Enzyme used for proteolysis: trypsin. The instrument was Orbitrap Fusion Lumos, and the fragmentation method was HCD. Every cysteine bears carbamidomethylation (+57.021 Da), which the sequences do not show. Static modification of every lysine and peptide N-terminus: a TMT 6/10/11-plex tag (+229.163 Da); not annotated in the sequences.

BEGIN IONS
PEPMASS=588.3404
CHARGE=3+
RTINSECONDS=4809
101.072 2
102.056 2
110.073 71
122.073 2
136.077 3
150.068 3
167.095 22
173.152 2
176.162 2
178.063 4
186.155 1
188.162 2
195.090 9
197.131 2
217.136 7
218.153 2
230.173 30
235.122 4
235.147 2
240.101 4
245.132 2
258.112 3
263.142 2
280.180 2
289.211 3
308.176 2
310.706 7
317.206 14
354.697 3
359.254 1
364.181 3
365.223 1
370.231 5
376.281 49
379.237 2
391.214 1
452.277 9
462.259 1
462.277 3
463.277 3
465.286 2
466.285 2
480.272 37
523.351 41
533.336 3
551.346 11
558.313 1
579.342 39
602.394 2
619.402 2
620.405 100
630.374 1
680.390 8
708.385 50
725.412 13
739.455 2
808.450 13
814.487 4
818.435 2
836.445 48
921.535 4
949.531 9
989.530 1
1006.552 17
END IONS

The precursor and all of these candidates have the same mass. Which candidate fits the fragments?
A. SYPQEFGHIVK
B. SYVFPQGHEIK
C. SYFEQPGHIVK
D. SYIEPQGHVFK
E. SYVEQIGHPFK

E

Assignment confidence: 99%
Fragment ions:
ion	m/z
y1+	376.281
y2+	523.351
y3+	620.405
y3++	310.706
y4++	379.237
y5+	814.487
b1+	317.206
b2+	480.272
b3+	579.342
b4+	708.385
b5+	836.445
b6+	949.531
b7+	1006.552
y1-NH3+	359.254
y3-H2O+	602.394
y4-H2O+	739.455
b2-H2O+	462.259
b5-H2O+	818.435
b7-NH3+	989.530
a1+	289.211
a2+	452.277
a3+	551.346
a4+	680.390
a5+	808.450
a6+	921.535
internal GH-CO	167.095
internal GH	195.090
internal PF-CO	217.136
internal HP	235.122
internal YV-CO	235.147
internal EQ-H2O	240.101
internal PF	245.132
internal EQ	258.112
internal YV	263.142
internal IGH	308.176
Imm-Q	101.072
Imm-E	102.056
Imm-H	110.073
Imm-Y	136.077
cleaved tag	230.173